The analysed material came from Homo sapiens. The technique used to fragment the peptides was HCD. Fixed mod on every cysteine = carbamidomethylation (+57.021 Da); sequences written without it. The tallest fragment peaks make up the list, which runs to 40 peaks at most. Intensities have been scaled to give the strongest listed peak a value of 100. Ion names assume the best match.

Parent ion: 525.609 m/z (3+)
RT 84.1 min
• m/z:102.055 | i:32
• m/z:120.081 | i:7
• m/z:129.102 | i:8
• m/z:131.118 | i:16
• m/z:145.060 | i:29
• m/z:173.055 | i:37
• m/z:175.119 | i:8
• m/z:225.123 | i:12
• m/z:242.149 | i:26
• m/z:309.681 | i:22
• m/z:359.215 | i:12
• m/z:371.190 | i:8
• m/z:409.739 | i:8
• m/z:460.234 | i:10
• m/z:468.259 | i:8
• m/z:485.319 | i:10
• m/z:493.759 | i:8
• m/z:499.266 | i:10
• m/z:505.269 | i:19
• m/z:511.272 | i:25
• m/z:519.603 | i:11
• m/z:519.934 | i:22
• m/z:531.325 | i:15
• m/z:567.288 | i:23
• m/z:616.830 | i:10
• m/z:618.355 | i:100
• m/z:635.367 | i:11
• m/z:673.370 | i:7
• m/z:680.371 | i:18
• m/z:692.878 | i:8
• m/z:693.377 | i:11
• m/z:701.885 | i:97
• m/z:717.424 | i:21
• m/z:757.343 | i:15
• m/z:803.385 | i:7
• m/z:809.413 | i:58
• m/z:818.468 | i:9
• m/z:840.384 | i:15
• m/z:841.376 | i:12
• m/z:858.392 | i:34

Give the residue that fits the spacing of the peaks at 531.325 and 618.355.
Gap of 87.030 observed, consistent with residue mass 87.032 for serine (S).

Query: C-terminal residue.
Aspartate (D).

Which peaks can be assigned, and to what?
102.055,Imm-E
145.060,a1
173.055,b1
309.681,y5++
359.215,y6++
409.739,y7++
468.259,y12+++
485.319,int(SLRK)
499.266,b4
519.603,precursor-H2O+++
519.934,precursor-NH3+++
531.325,y4
616.830,y10++
618.355,y5
673.370,y11++
692.878,y12-H2O++
693.377,y12-NH3++
701.885,y12++
717.424,y6
757.343,b6
818.468,y7
840.384,b7-H2O
858.392,b7

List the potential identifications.
(carb)-EGIREETVSLRKD (prob. 99%)